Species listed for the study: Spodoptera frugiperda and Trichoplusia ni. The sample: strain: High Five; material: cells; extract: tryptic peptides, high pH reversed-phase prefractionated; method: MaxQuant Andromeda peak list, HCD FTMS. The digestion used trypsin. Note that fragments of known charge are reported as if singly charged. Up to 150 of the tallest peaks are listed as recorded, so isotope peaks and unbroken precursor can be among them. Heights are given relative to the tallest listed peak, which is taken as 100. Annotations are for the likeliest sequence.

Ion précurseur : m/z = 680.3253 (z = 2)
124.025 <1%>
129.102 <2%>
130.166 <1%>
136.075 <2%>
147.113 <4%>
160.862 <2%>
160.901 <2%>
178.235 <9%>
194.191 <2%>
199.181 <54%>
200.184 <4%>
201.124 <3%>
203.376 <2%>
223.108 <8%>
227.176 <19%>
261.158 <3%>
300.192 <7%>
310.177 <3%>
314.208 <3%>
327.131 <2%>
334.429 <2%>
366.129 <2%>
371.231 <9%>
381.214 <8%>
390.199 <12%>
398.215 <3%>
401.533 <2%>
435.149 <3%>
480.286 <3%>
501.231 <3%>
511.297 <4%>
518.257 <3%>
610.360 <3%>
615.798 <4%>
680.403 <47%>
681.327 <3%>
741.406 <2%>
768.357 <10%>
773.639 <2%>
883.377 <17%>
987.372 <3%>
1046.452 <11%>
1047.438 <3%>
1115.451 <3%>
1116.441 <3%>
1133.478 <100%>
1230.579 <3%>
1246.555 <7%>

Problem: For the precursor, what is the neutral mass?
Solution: The neutral mass is 1358.636 Da, from (m/z − 1.00728) × 2.

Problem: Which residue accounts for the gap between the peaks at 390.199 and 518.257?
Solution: Taking the difference yields 128.058, in agreement with glutamine (Q), residue mass 128.059.

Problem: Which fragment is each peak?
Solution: 1133.478 y9 | 199.181 a2 | 227.176 b2 | 883.377 y7 | 390.199 y3 | 1046.452 y8 | 768.357 y6 | 1246.555 y10 | 200.184 a2 isotope | 147.113 y1 | 518.257 y4 | 201.124 int. IS | 1116.441 y9-NH3 | 314.208 b3 | 501.231 y4-NH3 | 129.102 y1-H2O | 366.129 int. SYD | 136.075 immonium Y

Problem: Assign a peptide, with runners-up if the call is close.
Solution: IISYDSYQNEK
Estimated confidence: confident, 99%

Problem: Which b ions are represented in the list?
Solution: b2 and b3.